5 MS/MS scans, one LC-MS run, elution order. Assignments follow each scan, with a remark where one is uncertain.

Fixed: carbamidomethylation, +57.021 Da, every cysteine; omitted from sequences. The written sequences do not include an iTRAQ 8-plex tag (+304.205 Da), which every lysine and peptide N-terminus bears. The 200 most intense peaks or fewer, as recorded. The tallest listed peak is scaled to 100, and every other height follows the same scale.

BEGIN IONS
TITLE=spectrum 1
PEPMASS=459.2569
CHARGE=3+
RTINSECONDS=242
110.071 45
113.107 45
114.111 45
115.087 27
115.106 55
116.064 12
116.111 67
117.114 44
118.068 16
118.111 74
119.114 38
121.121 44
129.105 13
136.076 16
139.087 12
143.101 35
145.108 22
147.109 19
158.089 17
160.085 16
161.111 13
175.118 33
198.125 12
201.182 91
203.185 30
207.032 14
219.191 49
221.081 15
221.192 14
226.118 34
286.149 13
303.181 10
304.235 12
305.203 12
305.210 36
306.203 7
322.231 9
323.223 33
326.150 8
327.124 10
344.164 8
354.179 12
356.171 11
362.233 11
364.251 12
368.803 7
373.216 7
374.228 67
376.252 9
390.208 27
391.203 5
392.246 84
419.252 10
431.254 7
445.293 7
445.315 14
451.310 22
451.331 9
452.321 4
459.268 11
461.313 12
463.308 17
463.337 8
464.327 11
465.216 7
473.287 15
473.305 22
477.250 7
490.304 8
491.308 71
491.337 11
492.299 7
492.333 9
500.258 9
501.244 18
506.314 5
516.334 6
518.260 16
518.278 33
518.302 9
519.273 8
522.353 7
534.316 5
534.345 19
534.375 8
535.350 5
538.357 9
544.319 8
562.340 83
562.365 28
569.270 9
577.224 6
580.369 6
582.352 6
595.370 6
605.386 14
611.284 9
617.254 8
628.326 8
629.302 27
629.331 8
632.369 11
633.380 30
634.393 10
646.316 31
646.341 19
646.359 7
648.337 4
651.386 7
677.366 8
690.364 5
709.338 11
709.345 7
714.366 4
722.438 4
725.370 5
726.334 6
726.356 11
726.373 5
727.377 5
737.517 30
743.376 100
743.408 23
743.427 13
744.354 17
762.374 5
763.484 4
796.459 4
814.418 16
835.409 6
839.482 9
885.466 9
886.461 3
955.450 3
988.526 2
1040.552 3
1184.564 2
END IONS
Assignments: tag reporter (113.107) | tag reporter (114.111) | tag reporter (115.106) | tag reporter (116.111) | tag reporter (117.114) | tag reporter (118.111) | tag reporter (119.114) | tag reporter (121.121) | y(1)-NH3 (158.089) | y(1) (175.118) | y(2)-NH3 (286.149) | y(2) (303.181) | intact tag (305.210) | a(1) (364.251) | y(3) (390.208) | b(1) (392.246) | a(2) (463.308) | b(2)-H2O (473.305) | b(2) (491.308) | y(4)-H2O (500.258) | y(4)-NH3 (501.244) | y(4) (518.260) | a(3) (534.345) | a(3) iso1 (535.350) | b(3) (562.340) | a(4) (605.386) | y(5)-H2O (628.326) | y(5)-NH3 (629.302) | b(4) (633.380) | y(5) (646.316) | y(6)-H2O (725.370) | y(6)-NH3 (726.356) | y(6) (743.376) | y(7) (814.418) | y(8) (885.466)
Peptide: SVAAPQQSQR (99%)
Monoisotopic mass: 1374.7522 Da
Residues whose order the peaks leave open: none

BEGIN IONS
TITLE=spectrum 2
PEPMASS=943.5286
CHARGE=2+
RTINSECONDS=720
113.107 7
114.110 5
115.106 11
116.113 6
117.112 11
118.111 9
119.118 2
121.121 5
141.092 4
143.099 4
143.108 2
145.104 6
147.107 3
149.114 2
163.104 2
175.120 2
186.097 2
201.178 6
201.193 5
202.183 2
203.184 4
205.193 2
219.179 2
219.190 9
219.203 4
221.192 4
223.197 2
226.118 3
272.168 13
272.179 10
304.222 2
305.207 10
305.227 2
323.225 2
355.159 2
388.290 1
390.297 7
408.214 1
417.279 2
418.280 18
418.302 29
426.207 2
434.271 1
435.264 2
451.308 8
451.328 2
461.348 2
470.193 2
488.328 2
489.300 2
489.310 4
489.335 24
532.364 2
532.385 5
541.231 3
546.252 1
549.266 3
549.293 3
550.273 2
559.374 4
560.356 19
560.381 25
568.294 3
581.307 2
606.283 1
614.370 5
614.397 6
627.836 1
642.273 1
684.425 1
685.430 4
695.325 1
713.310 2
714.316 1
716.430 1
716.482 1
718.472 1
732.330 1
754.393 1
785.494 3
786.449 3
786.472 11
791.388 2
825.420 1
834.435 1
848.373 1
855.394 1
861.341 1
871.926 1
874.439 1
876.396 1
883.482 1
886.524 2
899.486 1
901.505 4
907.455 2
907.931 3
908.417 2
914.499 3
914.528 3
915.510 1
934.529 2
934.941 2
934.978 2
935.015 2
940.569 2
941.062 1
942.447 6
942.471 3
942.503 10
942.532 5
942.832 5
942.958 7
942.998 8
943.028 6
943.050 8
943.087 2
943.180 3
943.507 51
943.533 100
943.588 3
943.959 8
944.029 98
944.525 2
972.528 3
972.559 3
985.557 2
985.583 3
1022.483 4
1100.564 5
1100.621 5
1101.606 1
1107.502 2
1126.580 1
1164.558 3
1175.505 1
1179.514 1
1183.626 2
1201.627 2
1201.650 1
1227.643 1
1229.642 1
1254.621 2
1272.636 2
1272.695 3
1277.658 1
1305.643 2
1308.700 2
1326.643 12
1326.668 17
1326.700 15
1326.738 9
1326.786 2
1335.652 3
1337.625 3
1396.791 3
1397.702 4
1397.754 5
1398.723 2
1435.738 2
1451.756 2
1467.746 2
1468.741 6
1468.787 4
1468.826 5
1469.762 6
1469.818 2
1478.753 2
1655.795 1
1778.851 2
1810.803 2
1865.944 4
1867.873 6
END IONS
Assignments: tag reporter (113.107) | tag reporter (114.110) | tag reporter (115.106) | tag reporter (116.113) | tag reporter (117.112) | tag reporter (118.111) | tag reporter (119.118) | tag reporter (121.121) | a(1) (390.297) | b(1) (418.302) | y(1) (451.328) | a(2) (461.348) | b(2) (489.335) | a(3) (532.385) | internal-PQEAD (541.231) | b(3) (560.381) | y(2) (614.370) | internal-PQEADT (642.273) | y(3) (685.430) | b(5) (785.494) | y(4) (786.472) | y(5)-H2O (883.482) | y(5) (901.505) | b(6) (914.528) | precursor-H2O 2+ (934.529) | precursor-NH3 2+ (935.015) | precursor 2+ (943.533) | precursor 2+ iso1 (944.029) | precursor 2+ iso2 (944.525) | y(6) (972.528) | b(7) (985.557) | b(9)-H2O (1183.626) | b(9) (1201.627) | y(8) (1229.642) | b(10) (1272.695) | y(9)-H2O (1308.700) | y(9) (1326.700) | y(10) (1397.702) | b(11) (1435.738) | y(11)-NH3 (1451.756) | y(11) (1468.741)
Peptide: IAAPQEADTAYK (99%)
Monoisotopic mass: 1885.0407 Da
Residues whose order the peaks leave open: none

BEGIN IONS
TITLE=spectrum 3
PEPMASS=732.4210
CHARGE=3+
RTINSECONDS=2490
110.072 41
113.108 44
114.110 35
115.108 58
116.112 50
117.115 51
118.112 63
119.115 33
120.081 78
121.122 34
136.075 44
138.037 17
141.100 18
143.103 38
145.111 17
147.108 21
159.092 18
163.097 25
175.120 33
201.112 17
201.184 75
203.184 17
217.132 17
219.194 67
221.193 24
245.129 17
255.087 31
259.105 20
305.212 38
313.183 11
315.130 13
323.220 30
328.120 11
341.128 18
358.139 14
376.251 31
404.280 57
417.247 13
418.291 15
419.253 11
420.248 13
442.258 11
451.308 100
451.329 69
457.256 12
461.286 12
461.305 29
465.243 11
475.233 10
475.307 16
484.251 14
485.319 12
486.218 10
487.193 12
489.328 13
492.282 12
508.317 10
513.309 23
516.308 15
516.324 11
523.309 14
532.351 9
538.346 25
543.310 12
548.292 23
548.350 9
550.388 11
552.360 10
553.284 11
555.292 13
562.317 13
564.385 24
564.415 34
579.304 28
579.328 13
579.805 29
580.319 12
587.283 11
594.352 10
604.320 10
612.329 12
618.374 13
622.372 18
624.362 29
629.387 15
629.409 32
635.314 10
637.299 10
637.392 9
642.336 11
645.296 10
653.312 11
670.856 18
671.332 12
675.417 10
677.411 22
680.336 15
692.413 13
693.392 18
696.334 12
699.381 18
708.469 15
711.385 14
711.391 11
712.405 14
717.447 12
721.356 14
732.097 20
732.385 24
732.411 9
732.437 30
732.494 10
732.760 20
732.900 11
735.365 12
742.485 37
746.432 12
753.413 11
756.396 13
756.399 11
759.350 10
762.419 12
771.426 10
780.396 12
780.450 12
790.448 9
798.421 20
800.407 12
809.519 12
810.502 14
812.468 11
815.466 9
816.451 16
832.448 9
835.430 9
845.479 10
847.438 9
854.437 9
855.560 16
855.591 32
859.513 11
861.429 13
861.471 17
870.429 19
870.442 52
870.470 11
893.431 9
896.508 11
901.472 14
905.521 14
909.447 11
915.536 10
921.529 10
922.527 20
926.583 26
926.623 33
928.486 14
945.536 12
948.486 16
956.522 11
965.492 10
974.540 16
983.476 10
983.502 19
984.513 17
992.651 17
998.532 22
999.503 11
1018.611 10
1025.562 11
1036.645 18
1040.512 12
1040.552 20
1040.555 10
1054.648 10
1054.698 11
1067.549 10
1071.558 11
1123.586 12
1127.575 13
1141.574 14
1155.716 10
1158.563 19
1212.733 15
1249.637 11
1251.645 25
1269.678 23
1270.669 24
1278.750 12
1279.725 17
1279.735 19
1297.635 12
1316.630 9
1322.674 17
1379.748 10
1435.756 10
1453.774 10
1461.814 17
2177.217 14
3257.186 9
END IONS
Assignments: immonium H (110.072) | tag reporter (113.108) | tag reporter (114.110) | tag reporter (115.108) | tag reporter (116.112) | tag reporter (117.115) | tag reporter (118.112) | tag reporter (119.115) | tag reporter (121.122) | y(1) (175.120) | y(2)-NH3 (245.129) | b(1) (376.251) | a(2) (485.319) | b(2) (513.309) | b(8) 2+ (562.317) | y(7) 2+ (594.352) | y(9) 2+ (692.413) | b(4) (699.381) | b(5) (812.468) | y(5)-H2O (926.583) | y(6)-H2O (1054.648) | b(9) (1251.645)
Peptide: AHEGLPVN[Deamidated]QKLHSR (20%) / AHEGLPVNQ[Deamidated]KLHSR (5%)
The site of the modification is ambiguous.

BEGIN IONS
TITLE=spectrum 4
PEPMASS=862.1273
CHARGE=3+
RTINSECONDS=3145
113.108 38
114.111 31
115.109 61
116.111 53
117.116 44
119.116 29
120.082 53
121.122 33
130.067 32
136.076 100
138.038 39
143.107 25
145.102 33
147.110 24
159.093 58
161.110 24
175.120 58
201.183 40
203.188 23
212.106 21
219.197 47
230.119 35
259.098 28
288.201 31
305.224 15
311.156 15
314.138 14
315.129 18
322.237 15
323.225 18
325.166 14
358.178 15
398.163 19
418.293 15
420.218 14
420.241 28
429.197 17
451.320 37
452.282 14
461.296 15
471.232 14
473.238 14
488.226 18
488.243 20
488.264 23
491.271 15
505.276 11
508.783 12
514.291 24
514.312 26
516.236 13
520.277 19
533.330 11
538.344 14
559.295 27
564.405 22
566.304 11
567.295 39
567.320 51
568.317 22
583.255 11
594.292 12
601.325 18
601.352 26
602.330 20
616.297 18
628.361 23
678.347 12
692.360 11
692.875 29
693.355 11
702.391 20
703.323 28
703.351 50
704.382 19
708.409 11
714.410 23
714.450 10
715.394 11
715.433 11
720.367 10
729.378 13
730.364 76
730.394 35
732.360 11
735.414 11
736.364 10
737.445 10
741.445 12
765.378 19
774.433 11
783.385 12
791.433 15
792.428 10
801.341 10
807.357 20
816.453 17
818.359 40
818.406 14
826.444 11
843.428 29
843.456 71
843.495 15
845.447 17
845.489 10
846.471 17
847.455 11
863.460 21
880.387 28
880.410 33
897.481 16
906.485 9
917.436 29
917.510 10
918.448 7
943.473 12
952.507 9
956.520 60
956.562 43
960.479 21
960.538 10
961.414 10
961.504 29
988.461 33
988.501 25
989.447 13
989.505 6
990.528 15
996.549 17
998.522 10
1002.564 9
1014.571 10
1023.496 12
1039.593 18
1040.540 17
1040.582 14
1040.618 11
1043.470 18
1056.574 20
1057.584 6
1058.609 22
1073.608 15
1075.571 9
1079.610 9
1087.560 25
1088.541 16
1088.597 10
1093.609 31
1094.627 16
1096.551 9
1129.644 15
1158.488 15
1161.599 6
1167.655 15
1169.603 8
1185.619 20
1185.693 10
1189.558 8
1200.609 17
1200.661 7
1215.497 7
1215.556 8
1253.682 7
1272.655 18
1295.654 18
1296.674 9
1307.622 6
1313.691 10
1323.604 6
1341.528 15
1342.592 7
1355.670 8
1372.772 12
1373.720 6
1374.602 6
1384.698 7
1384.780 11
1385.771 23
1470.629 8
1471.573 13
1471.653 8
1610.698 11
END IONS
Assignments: tag reporter (113.108) | tag reporter (114.111) | tag reporter (115.109) | tag reporter (116.111) | tag reporter (117.116) | tag reporter (119.116) | tag reporter (121.122) | immonium Y (136.076) | y(1) (175.120) | b(1) (452.282) | y(4) (488.243) | b(2) (567.295) | y(6) (616.297) | y(7) (703.351) | b(3) (730.364) | y(8)-NH3 (801.341) | y(8) (818.359) | b(4) (843.456) | y(9) (917.436) | y(9) iso1 (918.448) | b(5) (956.520) | y(10) (988.461) | b(6)-H2O (1039.593) | b(7)-H2O (1167.655) | b(7) (1185.619) | y(12) (1200.609) | b(8)-NH3 (1296.674) | b(8) (1313.691)
Peptide: FDYILTQQALVAVDSGAPTN[Deamidated]R (95%)
Monoisotopic mass: 2583.3487 Da
Residues whose order the peaks leave open: T6-Q7, L10-V11, G16-A17, P18-N20

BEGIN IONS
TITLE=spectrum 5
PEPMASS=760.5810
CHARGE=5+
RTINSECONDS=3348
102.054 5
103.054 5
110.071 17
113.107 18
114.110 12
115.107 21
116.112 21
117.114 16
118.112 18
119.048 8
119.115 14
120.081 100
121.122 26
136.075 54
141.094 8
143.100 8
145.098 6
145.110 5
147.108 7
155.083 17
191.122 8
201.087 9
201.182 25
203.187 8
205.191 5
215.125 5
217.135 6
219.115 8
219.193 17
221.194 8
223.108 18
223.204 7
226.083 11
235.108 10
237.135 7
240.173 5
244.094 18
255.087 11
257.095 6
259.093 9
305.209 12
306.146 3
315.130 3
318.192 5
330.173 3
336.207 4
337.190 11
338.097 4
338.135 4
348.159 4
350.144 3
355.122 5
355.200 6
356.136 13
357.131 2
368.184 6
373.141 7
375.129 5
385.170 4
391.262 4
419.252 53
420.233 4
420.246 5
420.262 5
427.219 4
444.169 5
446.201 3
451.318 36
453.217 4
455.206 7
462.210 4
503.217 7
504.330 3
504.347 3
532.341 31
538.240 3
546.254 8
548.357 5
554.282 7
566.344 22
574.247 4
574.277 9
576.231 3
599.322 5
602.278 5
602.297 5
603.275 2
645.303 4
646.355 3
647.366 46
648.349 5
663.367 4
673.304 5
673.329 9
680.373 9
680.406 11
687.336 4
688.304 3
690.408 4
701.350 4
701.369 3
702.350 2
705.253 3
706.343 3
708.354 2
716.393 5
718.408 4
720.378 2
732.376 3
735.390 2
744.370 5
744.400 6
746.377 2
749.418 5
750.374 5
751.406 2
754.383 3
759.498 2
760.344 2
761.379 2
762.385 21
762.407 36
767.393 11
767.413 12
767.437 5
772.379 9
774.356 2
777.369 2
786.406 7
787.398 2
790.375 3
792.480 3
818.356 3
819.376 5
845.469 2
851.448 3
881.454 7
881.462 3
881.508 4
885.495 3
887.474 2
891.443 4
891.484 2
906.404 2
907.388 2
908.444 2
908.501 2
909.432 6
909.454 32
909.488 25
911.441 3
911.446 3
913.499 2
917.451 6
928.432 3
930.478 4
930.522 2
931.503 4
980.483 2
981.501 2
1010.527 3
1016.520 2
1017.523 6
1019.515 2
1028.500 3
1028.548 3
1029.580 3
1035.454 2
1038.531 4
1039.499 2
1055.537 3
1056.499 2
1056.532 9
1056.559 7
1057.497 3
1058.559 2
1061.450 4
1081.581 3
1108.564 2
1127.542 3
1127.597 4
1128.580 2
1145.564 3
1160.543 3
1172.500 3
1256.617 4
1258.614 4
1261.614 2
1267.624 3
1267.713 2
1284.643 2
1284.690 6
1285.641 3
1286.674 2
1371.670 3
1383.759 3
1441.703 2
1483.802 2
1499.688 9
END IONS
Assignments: immonium E (102.054) | immonium H (110.071) | tag reporter (113.107) | tag reporter (114.110) | tag reporter (115.107) | tag reporter (116.112) | tag reporter (117.114) | tag reporter (118.112) | tag reporter (119.115) | tag reporter (121.122) | immonium Y (136.075) | internal-AFS (306.146) | internal-AEN (315.130) | internal-SYS (338.135) | internal-PGIS (355.200) | internal-SMH (356.136) | a(1) (391.262) | b(1) (419.252) | internal-AENE (444.169) | y(1) (451.318) | internal-SMHV (455.206) | a(2) (504.347) | b(2) (532.341) | y(2) (566.344) | b(3) (647.366) | y(3)-NH3 (663.367) | b(4)-H2O (744.370) | y(4)-H2O (749.418) | b(4) (762.385) | y(18) 3+ (767.393) | y(4) (767.413) | a(5) (881.462) | y(21) 3+ (891.443) | b(5) (909.454) | y(5) (930.478) | y(6) (1017.523) | y(16)-H2O 2+ (1019.515) | b(6)-H2O (1038.531) | b(6)-NH3 (1039.499) | b(6) (1056.532) | y(27) 3+ (1127.542) | b(8) (1256.617) | y(9)-NH3 (1267.624) | y(9) (1284.690) | y(10) (1383.759) | b(10) (1499.688)
Peptide: NIDN[Deamidated]FFAENEMLAFSMHVVPGISYSNDK (98%)
Monoisotopic mass: 3797.8531 Da
Residues whose order the peaks leave open: N9-E10, M11-V18, P20-I22, S25-N26

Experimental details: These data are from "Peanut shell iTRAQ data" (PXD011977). Source species: Arachis hypogaea. The sample: run type: fraction series; material: shell; extract: high-pH reversed-phase peptide fraction; itraq channels: mixed treatment conditions. The protein sample was treated with trypsin for digestion. MS/MS acquired on TripleTOF 5600.